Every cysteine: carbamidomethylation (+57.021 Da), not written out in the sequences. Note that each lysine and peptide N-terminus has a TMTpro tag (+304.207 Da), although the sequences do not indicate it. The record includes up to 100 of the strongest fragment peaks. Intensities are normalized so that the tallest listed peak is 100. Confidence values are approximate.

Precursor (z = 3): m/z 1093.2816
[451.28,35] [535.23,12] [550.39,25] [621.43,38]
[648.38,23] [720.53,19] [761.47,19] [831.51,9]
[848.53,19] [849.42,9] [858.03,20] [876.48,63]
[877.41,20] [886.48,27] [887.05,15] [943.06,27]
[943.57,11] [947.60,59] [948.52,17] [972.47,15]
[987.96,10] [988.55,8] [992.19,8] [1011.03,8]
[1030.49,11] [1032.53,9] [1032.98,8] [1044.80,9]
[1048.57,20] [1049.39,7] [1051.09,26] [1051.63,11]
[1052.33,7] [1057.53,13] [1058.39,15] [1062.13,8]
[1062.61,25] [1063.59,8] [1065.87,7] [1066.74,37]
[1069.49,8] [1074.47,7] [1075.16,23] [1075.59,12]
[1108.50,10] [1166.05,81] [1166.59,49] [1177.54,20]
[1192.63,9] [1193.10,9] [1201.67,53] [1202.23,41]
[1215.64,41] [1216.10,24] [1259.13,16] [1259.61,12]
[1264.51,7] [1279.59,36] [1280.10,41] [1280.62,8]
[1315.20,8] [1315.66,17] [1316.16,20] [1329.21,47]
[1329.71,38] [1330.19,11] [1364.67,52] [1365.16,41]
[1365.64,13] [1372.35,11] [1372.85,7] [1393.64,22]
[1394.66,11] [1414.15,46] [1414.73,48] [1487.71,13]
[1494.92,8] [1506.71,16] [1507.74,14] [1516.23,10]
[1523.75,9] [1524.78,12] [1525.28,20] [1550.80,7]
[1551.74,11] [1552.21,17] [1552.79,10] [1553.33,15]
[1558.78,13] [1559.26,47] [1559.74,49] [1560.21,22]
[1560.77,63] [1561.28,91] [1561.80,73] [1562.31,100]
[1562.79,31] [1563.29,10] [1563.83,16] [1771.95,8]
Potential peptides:
1. TEIIDATESELGGYKDVQVAVK, probability 99%
Explained intensity: 46%
Bond coverage: 18 of 21
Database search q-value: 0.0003
Source protein: Peptide chain release factor 1 (prfA, A0A291QG51)
Species: Streptomyces formicae
Measured neutral mass: 3276.823 Da
Peaks accounted for:
m/z 451.28: y1+
m/z 550.39: y2+
m/z 621.43: y3+
m/z 720.53: y4+
m/z 848.53: y5+
m/z 947.60: y6+
m/z 1062.61: y7+
m/z 1494.92: y8+
m/z 858.03: y10++
m/z 1771.95: y11+
m/z 886.48: y11++
m/z 943.06: y12++
m/z 1051.09: y14++
m/z 1201.67: y17++
m/z 1259.13: y18++
m/z 1315.66: y19++
m/z 1372.35: y20++
m/z 535.23: b2+
m/z 648.38: b3+
m/z 761.47: b4+
m/z 876.48: b5+
m/z 1048.57: b7+
m/z 1177.54: b8+
m/z 1264.51: b9+
m/z 1393.64: b10+
m/z 1506.71: b11+
m/z 1108.50: b15++
m/z 1215.64: b17++
m/z 1280.10: b18++
m/z 1329.21: b19++
m/z 1364.67: b20++
m/z 1414.73: b21++
m/z 831.51: y5-NH3+
m/z 1030.49: b7-H2O+
m/z 1166.05: b16++ or y16++
m/z 849.42: y5+ isotope
m/z 877.41: b5+ isotope
m/z 948.52: y6+ isotope
m/z 1049.39: b7+ isotope
m/z 1063.59: y7+ isotope
m/z 1394.66: b10+ isotope
m/z 1507.74: b11+ isotope

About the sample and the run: The biological source of the sample is Streptomyces formicae. Sample conditions: material: whole-cell biomass; medium: SFM agar; time: 5 days growth. Protein digestion was performed with trypsin. Precursors were fragmented using CID; instrument: Orbitrap Eclipse. The fragment scans are low resolution (about ±0.5 m/z).